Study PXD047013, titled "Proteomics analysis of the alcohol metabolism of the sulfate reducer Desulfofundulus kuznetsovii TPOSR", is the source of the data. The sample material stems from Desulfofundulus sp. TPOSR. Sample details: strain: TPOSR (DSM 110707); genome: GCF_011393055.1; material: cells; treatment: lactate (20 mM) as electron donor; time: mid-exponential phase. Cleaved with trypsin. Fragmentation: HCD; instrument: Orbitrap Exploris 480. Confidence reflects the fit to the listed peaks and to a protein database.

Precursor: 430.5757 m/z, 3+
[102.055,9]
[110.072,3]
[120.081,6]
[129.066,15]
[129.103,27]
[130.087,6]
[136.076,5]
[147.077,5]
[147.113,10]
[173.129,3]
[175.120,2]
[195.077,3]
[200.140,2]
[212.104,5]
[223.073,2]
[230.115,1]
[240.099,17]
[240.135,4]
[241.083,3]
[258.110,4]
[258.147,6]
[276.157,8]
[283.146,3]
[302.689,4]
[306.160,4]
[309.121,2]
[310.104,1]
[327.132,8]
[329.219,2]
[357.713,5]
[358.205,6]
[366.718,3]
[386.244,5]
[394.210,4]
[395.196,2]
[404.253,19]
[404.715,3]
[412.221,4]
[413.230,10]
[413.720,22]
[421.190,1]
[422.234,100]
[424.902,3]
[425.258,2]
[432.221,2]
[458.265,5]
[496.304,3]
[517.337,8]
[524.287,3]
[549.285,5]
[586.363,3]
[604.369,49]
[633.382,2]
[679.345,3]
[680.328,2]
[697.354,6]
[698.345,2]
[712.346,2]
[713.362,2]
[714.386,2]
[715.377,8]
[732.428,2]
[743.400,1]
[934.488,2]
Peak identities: 102.055 (E immonium); 110.072 (H immonium); 175.120 (y1); 240.135 (y4-17(2+)); 424.902 (prec-17(3+)); 425.258 (y3); 496.304 (y4); 524.287 (y9(2+)); 549.285 (b10-18(2+)); 934.488 (y8)
Best hit: KNIEH(ox)GVAHIR
Estimated confidence: very low
Alternative assignments: SDGVVVESIKEK (very low)
More than one sequence is compatible with the scan.
Neutral mass: 1288.705 Da